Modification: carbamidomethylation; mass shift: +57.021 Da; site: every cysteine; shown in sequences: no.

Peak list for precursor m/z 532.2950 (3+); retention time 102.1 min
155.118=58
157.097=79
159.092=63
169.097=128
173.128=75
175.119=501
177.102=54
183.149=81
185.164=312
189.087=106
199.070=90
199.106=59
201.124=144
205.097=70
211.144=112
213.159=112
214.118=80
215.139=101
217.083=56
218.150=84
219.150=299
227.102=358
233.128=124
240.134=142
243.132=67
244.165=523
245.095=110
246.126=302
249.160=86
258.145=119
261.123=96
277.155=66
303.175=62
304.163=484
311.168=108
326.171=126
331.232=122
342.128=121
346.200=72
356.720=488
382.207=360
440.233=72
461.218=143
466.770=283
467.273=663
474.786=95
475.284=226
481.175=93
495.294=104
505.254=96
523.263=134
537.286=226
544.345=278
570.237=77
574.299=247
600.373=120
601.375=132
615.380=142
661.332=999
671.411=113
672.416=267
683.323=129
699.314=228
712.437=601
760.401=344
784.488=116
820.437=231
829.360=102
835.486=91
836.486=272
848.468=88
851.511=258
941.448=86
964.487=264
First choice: IVEDPEVTPAAAALAK
Confidence: high, 90%
Chemical formula: C71H119N17O24
Monoisotopic mass: 1593.8614 Da
Error: +1.1 ppm
Explained intensity: 17%
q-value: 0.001
Protein: DNA 3'-5' helicase II (PA1372, Q9I3X2)
Residues: 183-198
Measured neutral mass: 1593.863 Da
Residues the ladder does not order: I1-V2, E3-E6, V7-T8, A15-K16
Ions assigned: 218.15 is y2, 331.23 is y3, 544.35 is y6, 615.38 is y7, 712.44 is y8, 356.72 is y8++, 213.16 is b2, 683.32 is b6, 201.12 is y2-NH3, 185.16 is a2
Probable co-eluting peptide: VGFVSLGCPK (2+), giving 157.10 is b2, 244.17 is y2, 304.16 is b3, 461.22 is y4, 574.30 is y5, 661.33 is y6, 760.40 is y7, 964.49 is y9

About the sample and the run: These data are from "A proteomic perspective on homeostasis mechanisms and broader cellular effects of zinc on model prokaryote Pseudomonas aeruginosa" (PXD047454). The biological material was derived from Pseudomonas aeruginosa PAO1. Recorded for this sample: material: cells; medium: M9 minimal medium; time: 16 h (mid-log phase). Proteins were proteolysed with trypsin. Measurements were performed with Q Exactive as the instrument.